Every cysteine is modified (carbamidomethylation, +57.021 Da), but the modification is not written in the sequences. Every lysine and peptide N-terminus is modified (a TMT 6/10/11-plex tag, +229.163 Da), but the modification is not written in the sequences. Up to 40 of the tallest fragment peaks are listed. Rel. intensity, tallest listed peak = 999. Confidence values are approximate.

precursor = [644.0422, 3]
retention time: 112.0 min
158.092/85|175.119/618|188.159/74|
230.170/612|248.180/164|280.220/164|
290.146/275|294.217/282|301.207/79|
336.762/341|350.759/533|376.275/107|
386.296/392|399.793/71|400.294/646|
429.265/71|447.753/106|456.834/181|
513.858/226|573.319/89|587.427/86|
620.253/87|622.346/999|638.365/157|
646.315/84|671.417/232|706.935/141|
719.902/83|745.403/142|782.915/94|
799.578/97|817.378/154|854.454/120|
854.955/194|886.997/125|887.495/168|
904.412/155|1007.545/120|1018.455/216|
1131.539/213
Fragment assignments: 175.119 -> y_1 | 290.146 -> y_2 | 646.315 -> y_6 | 817.378 -> y_8 | 904.412 -> y_9 | 1018.455 -> y_10 | 1131.539 -> y_11 | 587.427 -> b_1 | 294.217 -> b_1++ | 350.759 -> b_2++ | 799.578 -> b_3 | 400.294 -> b_3++ | 456.834 -> b_4++ | 513.858 -> b_5++ | 671.417 -> b_9++ | 706.935 -> b_10++ | 158.092 -> y_1-NH3 | 638.365 -> precursor-NH3+++ | 230.170 -> cleaved tag
First choice: KLVINSGNGAVEDR
Estimated confidence: secure
Theoretical neutral mass: 1929.1049 Da
Intensity explained: 57%
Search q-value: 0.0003
From protein: CD44 antigen (CD44, P16070)
Residues: 681-694
Species: Homo sapiens
Residues whose order the peaks leave open: G7-N8, V11-E12

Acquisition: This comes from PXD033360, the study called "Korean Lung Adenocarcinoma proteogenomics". organism=Homo sapiens. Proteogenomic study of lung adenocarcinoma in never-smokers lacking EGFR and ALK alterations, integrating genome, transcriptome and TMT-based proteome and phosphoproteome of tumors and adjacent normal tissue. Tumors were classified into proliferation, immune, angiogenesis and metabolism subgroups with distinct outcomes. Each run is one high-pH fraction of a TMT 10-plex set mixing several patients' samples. Sample conditions: material: lung tissue; clinical group: never-smoker lung adenocarcinoma without EGFR or ALK alteration; extract: tryptic peptides, high-pH reversed-phase fraction, global proteome; fraction: 18. Protein cleavage by trypsin. Fragmentation: HCD; instrument: Q Exactive.